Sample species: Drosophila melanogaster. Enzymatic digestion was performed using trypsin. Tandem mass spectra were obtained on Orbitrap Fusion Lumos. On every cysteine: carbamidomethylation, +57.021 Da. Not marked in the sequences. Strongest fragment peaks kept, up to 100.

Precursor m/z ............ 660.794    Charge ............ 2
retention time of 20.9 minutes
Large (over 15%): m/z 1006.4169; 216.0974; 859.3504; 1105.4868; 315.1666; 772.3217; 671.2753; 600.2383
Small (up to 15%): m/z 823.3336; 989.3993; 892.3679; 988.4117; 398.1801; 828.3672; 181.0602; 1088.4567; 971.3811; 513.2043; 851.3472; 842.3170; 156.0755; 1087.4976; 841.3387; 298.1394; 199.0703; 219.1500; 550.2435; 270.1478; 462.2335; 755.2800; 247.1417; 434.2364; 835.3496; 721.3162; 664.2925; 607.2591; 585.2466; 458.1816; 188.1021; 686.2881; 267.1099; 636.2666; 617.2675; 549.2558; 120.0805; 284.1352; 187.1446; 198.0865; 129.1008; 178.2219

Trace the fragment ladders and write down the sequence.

Neutral mass 1319.573 Da (precursor m/z 660.794, 2+).

The y ladder begins at 19.018 (water plus a proton) and is read from the C-terminus:
y1 156.0755: +137.0577 = H
y2 284.1352: +128.0597 = Q
y3 398.1801: +114.0449 = N
y4 513.2043: +115.0242 = D
y5 600.2383: +87.0340 = S
y6 671.2753: +71.0370 = A
y7 772.3217: +101.0464 = T
y8 859.3504: +87.0287 = S
y9 1006.4169: +147.0665 = F
y10 1105.4868: +99.0699 = V
Final y -> MH+: 215.09 = maybe N + T, or Q + S; order not shown

From the N-terminus, the b series, with one proton (1.007) as its origin:
b2 216.0974: +215.0901 = maybe N + T, or Q + S; order not shown
b3 315.1666: +99.0692 = V
b4 462.2335: +147.0669 = F
b5 549.2558: +87.0223 = S

Together the steps give <215.0901>VFSTASDNQH, with each open stretch written as its mass.

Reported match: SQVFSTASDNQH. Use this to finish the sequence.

SQ accounts for the 215.0901 gap (calc. 215.091).
Calculated mass 1319.574 Da; observed 1319.573 Da.

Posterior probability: 99%
Assignments: y9+ = 1006.4169; b2+ = 216.0974; y8+ = 859.3504; y10+ = 1105.4868; b3+ = 315.1666; y7+ = 772.3217; y6+ = 671.2753; y5+ = 600.2383; y9-NH3+ = 989.3993; y9-H2O+ = 988.4117; y3+ = 398.1801; y10-NH3+ = 1088.4567; y4+ = 513.2043; y8-NH3+ = 842.3170; y1+ = 156.0755; y10-H2O+ = 1087.4976; y8-H2O+ = 841.3387; b3-NH3+ = 298.1394; b2-NH3+ = 199.0703; int(VF-CO) = 219.1500; b4+ = 462.2335; int(VF) = 247.1417; a4+ = 434.2364; a2+ = 188.1021; y2-NH3+ = 267.1099; y11++ = 617.2675; b5+ = 549.2558; immonium F = 120.0805; y2+ = 284.1352; b2-H2O+ = 198.0865